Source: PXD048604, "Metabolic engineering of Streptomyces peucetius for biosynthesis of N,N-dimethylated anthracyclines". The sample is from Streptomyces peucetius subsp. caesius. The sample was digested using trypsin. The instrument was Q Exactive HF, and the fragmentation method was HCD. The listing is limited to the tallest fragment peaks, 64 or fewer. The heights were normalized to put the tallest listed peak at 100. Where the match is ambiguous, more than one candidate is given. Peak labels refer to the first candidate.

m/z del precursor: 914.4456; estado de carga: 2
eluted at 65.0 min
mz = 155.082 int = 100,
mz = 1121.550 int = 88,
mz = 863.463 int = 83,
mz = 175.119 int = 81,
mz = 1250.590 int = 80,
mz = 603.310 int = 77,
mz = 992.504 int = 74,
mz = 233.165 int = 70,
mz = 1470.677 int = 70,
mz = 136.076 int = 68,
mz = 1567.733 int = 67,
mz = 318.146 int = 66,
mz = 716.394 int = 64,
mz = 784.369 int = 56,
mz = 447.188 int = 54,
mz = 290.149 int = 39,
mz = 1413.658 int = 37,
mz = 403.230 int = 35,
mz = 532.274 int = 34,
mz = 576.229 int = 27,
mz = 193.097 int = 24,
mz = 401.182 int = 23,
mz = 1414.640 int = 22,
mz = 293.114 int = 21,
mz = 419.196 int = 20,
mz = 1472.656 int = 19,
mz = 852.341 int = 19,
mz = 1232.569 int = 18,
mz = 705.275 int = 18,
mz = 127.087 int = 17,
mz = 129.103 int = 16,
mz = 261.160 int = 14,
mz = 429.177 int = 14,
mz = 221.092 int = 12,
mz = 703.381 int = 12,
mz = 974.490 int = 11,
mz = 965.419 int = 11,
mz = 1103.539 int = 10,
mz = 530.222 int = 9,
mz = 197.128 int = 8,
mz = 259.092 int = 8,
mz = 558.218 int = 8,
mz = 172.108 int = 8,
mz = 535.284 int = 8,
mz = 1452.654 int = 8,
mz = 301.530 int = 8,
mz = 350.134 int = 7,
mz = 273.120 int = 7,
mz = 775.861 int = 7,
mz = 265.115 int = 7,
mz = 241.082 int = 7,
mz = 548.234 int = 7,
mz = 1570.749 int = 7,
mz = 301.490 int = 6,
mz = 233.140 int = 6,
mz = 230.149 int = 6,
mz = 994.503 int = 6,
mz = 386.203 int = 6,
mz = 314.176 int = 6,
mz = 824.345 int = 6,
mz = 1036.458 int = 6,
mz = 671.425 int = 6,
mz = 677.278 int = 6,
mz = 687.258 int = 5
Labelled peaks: 127.087 PG-CO internal, 136.076 imm Y, 155.082 PG internal, 175.119 y1, 193.097 GY-CO internal, 221.092 GY internal, 233.165 a2, 241.082 EE-H2O internal, 259.092 EE internal, 261.160 b2, 273.120 y2-NH3, 290.149 y2, 293.114 YE internal, 318.146 PGY internal, 350.134 GYE internal, 386.203 y3-NH3, 403.230 y3, 447.188 PGYE internal, 532.274 y4, 576.229 PGYEE internal, 603.310 y5, 705.275 PGYEEE internal, 716.394 y6, 775.861 y13-NH3++, 784.369 y13++, 863.463 y7, 965.419 b8, 974.490 y8-H2O, 992.504 y8, 1103.539 y9-H2O, 1121.550 y9, 1250.590 y10, 1413.658 y11, 1452.654 y12-H2O, 1470.677 y12, 1567.733 y13
Candidate sequences:
1. FLPGYEEEFLAELDR [0.99]
Modified residues: none | Calculated mass: 1826.8727 Da | Backbone bonds with an ion: 13 of 14 | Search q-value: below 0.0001 | Protein match: M20/M25/M40 family metallo-hydrolase (OGH68_07065, A0ABY6I5I4) | Residues: 320-334 | Protein's organism: Streptomyces peucetius | Observed mass: 1826.877 Da | Residues the ladder does not order: F1-L2